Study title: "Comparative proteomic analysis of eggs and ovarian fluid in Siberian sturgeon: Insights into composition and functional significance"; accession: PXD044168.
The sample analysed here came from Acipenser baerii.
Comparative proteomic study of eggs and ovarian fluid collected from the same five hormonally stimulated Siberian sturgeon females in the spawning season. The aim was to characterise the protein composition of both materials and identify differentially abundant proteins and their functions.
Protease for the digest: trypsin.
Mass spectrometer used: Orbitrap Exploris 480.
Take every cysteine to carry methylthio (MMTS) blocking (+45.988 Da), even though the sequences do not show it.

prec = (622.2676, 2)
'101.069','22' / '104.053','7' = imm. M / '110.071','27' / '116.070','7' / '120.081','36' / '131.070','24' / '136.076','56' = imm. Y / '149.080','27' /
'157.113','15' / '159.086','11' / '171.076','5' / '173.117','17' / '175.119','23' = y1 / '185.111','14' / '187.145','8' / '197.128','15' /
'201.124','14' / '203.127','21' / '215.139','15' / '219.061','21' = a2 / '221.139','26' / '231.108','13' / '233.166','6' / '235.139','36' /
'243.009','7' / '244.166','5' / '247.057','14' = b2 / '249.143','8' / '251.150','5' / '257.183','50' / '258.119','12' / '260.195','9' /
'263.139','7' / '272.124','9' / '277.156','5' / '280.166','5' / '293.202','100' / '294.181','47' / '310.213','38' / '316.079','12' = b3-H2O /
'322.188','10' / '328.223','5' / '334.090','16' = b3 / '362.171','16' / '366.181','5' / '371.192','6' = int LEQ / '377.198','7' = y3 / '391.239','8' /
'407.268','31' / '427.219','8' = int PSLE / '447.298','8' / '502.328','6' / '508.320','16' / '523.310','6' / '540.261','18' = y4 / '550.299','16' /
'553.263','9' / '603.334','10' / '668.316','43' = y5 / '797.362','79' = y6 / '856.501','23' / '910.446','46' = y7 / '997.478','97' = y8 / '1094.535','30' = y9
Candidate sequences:
1) CPSLEQYAMR: 99%
Chemical formula: C51H82N14O16S3; Bonds covered: 8 of 9; Residues the ladder does not order: A8-M9